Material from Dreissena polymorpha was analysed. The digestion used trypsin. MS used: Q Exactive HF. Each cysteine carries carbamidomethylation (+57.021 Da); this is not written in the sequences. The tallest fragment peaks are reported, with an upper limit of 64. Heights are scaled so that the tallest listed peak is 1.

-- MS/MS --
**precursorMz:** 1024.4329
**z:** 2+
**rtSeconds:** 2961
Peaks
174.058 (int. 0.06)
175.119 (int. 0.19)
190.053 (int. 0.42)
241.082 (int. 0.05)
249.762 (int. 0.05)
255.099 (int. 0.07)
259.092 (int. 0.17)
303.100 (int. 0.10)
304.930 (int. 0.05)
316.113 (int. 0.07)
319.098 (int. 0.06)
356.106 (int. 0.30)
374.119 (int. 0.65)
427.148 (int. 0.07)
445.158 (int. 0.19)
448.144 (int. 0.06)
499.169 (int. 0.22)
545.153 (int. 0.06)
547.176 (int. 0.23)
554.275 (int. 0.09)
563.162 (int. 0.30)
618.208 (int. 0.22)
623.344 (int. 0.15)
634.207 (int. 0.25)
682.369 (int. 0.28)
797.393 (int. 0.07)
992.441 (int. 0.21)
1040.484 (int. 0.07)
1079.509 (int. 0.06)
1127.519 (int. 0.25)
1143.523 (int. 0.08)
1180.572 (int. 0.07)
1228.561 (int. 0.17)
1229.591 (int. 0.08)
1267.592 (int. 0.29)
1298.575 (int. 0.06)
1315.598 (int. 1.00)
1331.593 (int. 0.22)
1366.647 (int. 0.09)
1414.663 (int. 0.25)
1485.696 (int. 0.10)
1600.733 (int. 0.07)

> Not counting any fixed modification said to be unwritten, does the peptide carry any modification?
The answer is yes: acetylation on the N-terminus and oxidation on M1.

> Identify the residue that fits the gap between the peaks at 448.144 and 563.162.
Peak-to-peak difference 115.018; matches aspartate (D), residue mass 115.027.

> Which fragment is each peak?
ion	m/z
y1	175.119
y4	554.275
y5	682.369
y6	797.393
y8	1040.484
y9	1127.519
y10	1228.561
y11	1315.598
y12	1414.663
y13	1485.696
y14	1600.733
b1	190.053
b2	319.098
b3	448.144
b4	563.162
b5	634.207
y11-NH3	1298.575
b2-CH4SO	255.099
b4-CH4SO	499.169
b4-H2O	545.153
prec-CH4SO 2+	992.441
int EE-H2O	241.082
int EE	259.092
int EDA	316.113
int EED	374.119
int EEDA	445.158

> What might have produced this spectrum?
[Acetyl]-M[Oxidation]EEDAVSTSNEDKTMFR [99%]